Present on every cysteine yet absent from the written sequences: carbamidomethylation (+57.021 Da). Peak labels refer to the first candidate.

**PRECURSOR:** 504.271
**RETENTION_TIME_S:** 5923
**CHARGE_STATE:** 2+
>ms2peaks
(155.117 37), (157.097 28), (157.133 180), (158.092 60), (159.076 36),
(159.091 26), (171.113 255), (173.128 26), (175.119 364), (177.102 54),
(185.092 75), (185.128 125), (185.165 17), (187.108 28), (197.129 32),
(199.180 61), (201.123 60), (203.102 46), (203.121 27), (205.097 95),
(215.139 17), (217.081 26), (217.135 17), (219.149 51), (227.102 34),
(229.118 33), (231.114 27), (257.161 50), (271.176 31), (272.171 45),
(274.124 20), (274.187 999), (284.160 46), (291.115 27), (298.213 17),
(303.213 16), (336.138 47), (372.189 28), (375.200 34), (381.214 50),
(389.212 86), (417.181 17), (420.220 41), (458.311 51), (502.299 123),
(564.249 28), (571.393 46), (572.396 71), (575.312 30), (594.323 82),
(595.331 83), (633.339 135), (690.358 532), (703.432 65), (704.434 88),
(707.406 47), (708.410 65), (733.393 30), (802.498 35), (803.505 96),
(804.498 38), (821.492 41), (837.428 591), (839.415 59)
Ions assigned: y(1) +R = 175.12 | y(2) +V = 274.19 | y(3) +D = 389.21 | y(4) +L = 502.30 | y(5) +M = 633.34 | y(6) +G = 690.36 | y(7) +F = 837.43 | b(2) +AV = 171.11 | b(4) +FG = 375.20 | y(1)-17 = 158.09 | y(2)-17 = 257.16 | y(3)-17 = 372.19 | internal-FG-28 = 177.10 | internal-LD-28 = 201.12 | internal-FG = 205.10 | internal-LD = 229.12 | internal-FGM = 336.14 | internal-GMLD = 417.18
Rank 1: AVFGMLDVR - 99%
Modified residues: none | Molecular formula: C45H74N12O12S | Monoisotopic mass: 1006.5270 Da | Share of listed intensity explained: 62% | Bond coverage: 7 of 8 | Stretches of unproven order: A1-V2

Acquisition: The study's record names Alteromonas macleodii and Ruegeria pomeroyi DSS-3. Conditions of this sample: strain: DSS-3; material: cells; medium: glucose + acetate. Proteolysis: trypsin. The data come from Orbitrap Fusion.